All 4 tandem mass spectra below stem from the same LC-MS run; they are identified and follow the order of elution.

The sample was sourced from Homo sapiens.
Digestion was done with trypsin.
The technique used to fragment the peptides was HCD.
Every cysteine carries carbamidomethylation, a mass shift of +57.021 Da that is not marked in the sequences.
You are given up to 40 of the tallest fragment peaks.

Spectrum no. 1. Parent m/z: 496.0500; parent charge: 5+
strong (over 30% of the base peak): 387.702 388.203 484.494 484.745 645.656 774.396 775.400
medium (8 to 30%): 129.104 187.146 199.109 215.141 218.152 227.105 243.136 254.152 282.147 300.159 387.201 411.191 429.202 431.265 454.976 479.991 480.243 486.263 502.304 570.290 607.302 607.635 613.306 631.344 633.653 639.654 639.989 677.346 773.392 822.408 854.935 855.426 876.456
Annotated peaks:
| m/z | ion |
|---|---|
| 129.104 | y1-H2O |
| 218.152 | y2 |
| 282.147 | b3-H2O |
| 300.159 | b3 |
| 411.191 | b4-H2O |
| 429.202 | b4 |
| 570.290 | y14(3+) |
| 613.306 | y15(3+) |
| 645.656 | y16(3+) |
| 822.408 | y7 |
| 854.935 | y14(2+) |
Proposed peptide: EGLELPEDEEEKKKMEESKAK
Assignment confidence: 0.90
Modifications: none | Calculated monoisotopic mass: 2475.2051 Da

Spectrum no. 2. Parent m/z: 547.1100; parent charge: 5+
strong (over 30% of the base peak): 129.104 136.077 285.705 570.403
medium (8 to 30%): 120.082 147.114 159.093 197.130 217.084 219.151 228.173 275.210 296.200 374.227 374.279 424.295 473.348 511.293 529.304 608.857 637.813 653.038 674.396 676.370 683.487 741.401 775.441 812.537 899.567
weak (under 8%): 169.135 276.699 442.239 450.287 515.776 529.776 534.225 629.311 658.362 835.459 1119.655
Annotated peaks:
| m/z | ion |
|---|---|
| 120.082 | imm F |
| 129.104 | y1-H2O |
| 136.077 | imm Y |
| 147.114 | y1 |
| 159.093 | imm W |
| 169.135 | internal-PV-CO |
| 197.130 | internal-PV |
| 217.084 | internal-SE |
| 219.151 | a2 |
| 228.173 | internal-VK |
| 275.210 | y2 |
| 285.705 | y5(2+) |
| 296.200 | internal-PVV |
| 374.279 | y3 |
| 424.295 | internal-PVVK |
| 450.287 | y8(2+) |
| 473.348 | y4 |
| 534.225 | internal-PGYSE |
| 570.403 | y5 |
| 608.857 | y11(2+) |
| 653.038 | y17(3+) |
| 674.396 | b6 |
| 683.487 | y6 |
| 741.401 | internal-PSEKIW |
| 775.441 | b7 |
| 812.537 | y7 |
| 835.459 | b15(2+) |
| 899.567 | y8 |
| 1119.655 | y10 |
Proposed peptide: VFKELGTPSEKIWPGYSELPVVKK
Assignment confidence: 0.99
Modifications: none | Calculated monoisotopic mass: 2730.4996 Da

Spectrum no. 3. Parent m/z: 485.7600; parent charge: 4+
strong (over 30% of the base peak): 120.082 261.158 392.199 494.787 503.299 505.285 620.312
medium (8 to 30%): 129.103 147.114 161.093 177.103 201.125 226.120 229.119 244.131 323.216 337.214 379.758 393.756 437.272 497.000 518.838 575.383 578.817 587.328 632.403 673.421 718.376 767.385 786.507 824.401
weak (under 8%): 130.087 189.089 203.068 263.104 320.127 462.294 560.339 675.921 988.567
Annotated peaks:
| m/z | ion |
|---|---|
| 120.082 | imm F |
| 129.103 | y1-H2O |
| 130.087 | y1-NH3 |
| 147.114 | y1 |
| 201.125 | internal-LS |
| 203.068 | internal-SD |
| 229.119 | internal-DL |
| 244.131 | y2-NH3 |
| 261.158 | y2 |
| 263.104 | internal-FD |
| 320.127 | internal-GFD |
| 337.214 | b6(2+) |
| 392.199 | y3 |
| 393.756 | b7(2+) |
| 437.272 | b8(2+) |
| 494.787 | b9(2+) |
| 505.285 | y4 |
| 560.339 | b5 |
| 578.817 | b11-NH3(2+) |
| 587.328 | b11(2+) |
| 620.312 | y5 |
| 673.421 | b6 |
| 718.376 | b13(2+) |
| 767.385 | y6 |
| 786.507 | b7 |
| 824.401 | y7 |
| 988.567 | b9 |
Proposed peptide: KRFGALLSDQGFDLMNK
Assignment confidence: 0.99
Modifications: none | Calculated monoisotopic mass: 1938.9986 Da

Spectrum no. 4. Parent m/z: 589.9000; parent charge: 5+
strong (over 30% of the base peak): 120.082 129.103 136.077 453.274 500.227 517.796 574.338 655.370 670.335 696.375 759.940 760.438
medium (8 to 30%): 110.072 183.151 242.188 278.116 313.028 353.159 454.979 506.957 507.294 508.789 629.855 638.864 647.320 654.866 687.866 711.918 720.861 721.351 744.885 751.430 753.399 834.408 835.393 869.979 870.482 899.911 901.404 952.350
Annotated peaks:
| m/z | ion |
|---|---|
| 120.082 | imm F |
| 136.077 | imm Y |
| 242.188 | b2 |
| 453.274 | y7(2+) |
| 508.789 | y8-H2O(2+) |
| 517.796 | y8(2+) |
| 574.338 | y9(2+) |
| 629.855 | y10-H2O(2+) |
| 638.864 | y10(2+) |
| 647.320 | b11(2+) |
| 687.866 | y11-NH3(2+) |
| 696.375 | y11(2+) |
| 720.861 | b12(2+) |
| 744.885 | y12-NH3(2+) |
| 753.399 | y12(2+) |
| 835.393 | b14(2+) |
| 899.911 | b15(2+) |
Proposed peptide: IKTADRQYMEGFNDELEAFKERVR
Assignment confidence: 0.90
Modifications: none | Calculated monoisotopic mass: 2944.4501 Da